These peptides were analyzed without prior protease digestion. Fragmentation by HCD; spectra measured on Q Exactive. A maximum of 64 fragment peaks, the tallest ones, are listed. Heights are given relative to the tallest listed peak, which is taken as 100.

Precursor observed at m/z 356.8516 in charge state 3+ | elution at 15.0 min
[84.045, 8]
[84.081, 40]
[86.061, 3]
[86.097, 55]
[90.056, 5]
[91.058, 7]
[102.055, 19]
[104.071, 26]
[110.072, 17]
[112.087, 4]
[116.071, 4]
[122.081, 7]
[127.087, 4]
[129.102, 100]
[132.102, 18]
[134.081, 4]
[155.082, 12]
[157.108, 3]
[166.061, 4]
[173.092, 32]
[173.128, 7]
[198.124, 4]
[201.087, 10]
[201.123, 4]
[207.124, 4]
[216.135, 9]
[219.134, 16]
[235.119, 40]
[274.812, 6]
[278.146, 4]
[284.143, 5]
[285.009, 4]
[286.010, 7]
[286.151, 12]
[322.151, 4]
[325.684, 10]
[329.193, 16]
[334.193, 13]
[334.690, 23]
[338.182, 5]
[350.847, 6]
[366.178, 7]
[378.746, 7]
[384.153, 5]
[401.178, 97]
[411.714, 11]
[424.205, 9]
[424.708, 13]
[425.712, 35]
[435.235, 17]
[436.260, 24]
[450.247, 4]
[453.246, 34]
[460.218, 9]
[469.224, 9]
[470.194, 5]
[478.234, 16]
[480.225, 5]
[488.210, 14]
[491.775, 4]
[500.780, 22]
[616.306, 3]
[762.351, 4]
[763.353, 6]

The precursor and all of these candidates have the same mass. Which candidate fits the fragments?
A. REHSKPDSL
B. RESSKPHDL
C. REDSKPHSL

The answer is REDSKPHSL, option C. Matched b and y fragment ions: 5 for A, 5 for B and 10 for C.

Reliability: 99%
Ions assigned:
132.102 y1
219.134 y2
453.246 y4
334.690 y6^2
286.151 b2
401.178 b3
488.210 b4
616.306 b5
425.712 b7^2
469.224 b8^2
201.123 y2-H2O
338.182 y3-H2O
435.235 y4-H2O
325.684 y6-H2O^2
384.153 b3-NH3
460.218 b8-H2O^2
350.847 precursor-H2O^3
198.124 int SK-H2O
207.124 int PH-CO
216.135 int SK
235.119 int PH
322.151 int PHS
450.247 int SKPH
84.045 imm. E-H2O
84.081 imm. K-NH3
86.097 imm. L/I
102.055 imm. E
110.072 imm. H
112.087 imm. R-NH3